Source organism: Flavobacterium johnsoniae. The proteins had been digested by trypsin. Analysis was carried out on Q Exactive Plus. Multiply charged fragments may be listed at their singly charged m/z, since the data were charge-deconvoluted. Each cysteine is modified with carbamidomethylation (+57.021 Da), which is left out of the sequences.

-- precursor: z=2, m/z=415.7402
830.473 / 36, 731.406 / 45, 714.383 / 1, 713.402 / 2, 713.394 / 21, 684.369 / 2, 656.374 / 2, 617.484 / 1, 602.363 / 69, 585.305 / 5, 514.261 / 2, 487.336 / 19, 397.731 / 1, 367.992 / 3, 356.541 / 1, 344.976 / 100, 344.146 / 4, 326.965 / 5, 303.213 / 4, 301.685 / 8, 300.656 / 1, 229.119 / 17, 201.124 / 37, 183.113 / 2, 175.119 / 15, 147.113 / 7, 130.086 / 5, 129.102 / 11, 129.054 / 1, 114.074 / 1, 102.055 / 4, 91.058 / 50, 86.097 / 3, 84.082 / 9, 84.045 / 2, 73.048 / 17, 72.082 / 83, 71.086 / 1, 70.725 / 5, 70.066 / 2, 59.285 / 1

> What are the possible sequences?
VEDALKR [0.98]

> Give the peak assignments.
72.082 imm. V
84.045 imm. E-H2O
84.082 imm. K-NH3
86.097 imm. L/I
102.055 imm. E
175.119 y1
201.124 a2
229.119 b2
301.685 y5++
303.213 y2
344.146 b3
487.336 y4
602.363 y5
713.394 y6-H2O
714.383 y6-NH3
731.406 y6
830.473 parent

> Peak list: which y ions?
y1, y2, y4, y5 and y6.

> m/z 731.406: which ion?
m/z 731.406 is identified as y6, representing the last 6 residues (EDALKR), charge 1+.